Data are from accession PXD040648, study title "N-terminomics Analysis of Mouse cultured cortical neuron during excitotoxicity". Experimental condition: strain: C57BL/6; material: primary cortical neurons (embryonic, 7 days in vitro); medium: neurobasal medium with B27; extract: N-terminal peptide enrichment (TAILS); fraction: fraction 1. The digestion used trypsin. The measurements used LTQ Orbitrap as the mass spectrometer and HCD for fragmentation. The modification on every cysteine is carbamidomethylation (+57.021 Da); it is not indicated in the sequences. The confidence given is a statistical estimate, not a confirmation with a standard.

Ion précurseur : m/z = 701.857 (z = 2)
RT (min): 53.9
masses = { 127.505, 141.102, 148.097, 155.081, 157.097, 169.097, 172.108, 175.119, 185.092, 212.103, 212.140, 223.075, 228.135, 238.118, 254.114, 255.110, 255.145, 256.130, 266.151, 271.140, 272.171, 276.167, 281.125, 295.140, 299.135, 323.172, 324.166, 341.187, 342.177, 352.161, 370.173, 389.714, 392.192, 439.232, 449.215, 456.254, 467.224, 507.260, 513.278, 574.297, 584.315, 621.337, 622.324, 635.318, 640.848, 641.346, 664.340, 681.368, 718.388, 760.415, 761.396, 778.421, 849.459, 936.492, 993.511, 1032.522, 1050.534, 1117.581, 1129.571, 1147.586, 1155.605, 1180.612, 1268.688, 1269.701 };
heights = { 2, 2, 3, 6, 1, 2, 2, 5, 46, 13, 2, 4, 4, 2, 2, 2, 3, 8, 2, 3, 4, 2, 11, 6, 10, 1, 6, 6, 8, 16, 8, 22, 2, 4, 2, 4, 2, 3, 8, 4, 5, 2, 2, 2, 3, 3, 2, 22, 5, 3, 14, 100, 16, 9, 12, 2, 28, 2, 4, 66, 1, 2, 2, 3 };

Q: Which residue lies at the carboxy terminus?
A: Arginine [R].

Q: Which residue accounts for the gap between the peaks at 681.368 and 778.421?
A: Gap of 97.053 observed, consistent with residue mass 97.053 for proline (P).

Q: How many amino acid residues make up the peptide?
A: The peptide has 16 residues.

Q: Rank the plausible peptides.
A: [Acetyl]-AAAPGGSAPPAGPSPR [99%]

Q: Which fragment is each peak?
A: 141.102 = internal-AP-CO, 155.081 = internal-PG, 157.097 = a2+, 169.097 = internal-AP, 175.119 = y1+, 185.092 = b2+, 212.103 = internal-PGG, 228.135 = a3+, 238.118 = b3-H2O+, 255.145 = y2-NH3+, 256.130 = b3+, 266.151 = internal-APP, 272.171 = y2+, 299.135 = internal-PGGS, 323.172 = internal-PPAG, 342.177 = y3-NH3+, 370.173 = internal-PGGSA, 389.714 = y8++, 392.192 = b5-H2O+, 439.232 = y4-NH3+, 449.215 = b6-H2O+, 456.254 = y4+, 467.224 = b6+, 507.260 = internal-PPAGPS, 513.278 = y5+, 574.297 = y13++, 584.315 = y6+, 664.340 = y7-NH3+, 681.368 = y7+, 760.415 = y8-H2O+, 761.396 = y8-NH3+, 778.421 = y8+, 849.459 = y9+, 936.492 = y10+, 993.511 = y11+, 1032.522 = y12-H2O+, 1050.534 = y12+, 1129.571 = y13-H2O+, 1147.586 = y13+

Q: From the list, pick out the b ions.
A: b2, b3 and b6.

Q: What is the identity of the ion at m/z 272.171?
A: m/z 272.171 is due to y2+, that is, the last 2 residues (PR), charge 1+.

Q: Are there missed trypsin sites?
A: None.